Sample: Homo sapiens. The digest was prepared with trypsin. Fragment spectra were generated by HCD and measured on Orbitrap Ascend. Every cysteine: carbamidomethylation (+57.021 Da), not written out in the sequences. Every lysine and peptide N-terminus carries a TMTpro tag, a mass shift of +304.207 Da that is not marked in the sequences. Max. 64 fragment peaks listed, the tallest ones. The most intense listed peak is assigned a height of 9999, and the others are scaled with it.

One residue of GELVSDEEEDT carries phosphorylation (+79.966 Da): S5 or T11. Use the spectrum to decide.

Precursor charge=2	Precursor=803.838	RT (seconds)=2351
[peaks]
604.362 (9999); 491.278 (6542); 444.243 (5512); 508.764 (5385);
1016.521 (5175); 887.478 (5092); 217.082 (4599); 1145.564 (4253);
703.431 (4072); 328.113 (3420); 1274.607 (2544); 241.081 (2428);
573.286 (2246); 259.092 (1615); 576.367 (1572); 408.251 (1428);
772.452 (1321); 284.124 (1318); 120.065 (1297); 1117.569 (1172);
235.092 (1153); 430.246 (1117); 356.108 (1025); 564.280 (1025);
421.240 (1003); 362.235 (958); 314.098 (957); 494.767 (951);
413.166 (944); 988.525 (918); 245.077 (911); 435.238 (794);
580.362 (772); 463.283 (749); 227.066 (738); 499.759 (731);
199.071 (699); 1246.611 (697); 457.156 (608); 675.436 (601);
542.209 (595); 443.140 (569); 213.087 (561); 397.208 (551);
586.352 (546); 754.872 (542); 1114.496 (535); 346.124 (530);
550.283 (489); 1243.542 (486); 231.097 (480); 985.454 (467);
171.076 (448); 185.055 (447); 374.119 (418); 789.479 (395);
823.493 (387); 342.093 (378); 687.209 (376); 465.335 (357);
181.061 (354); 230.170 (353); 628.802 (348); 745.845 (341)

Answer: S5 (GELVS(+79.97)DEEEDT). Looking at y1 at 120.065, y2 at 235.092 and b7 at 1114.496, the match is with S5, not with T11.

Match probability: 0.99
Annotation: 604.362 [b3], 491.278 [b2], 1016.521 [b7-H3PO4], 887.478 [b6-H3PO4], 217.082 [y2-H2O], 1145.564 [b8-H3PO4], 703.431 [b4], 1274.607 [b9-H3PO4], 241.081 [int(EE-H2O)], 259.092 [int(EE)], 576.367 [a3], 772.452 [b5-H3PO4], 120.065 [y1], 235.092 [y2], 356.108 [int(DEE-H2O)], 362.235 [b1], 245.077 [int(DE)], 463.283 [a2], 227.066 [int(DE-H2O)], 675.436 [a4], 586.352 [b3-H2O], 1114.496 [b7], 346.124 [y3-H2O], 1243.542 [b8], 231.097 [int(EE-CO)], 985.454 [b6], 374.119 [int(DEE)]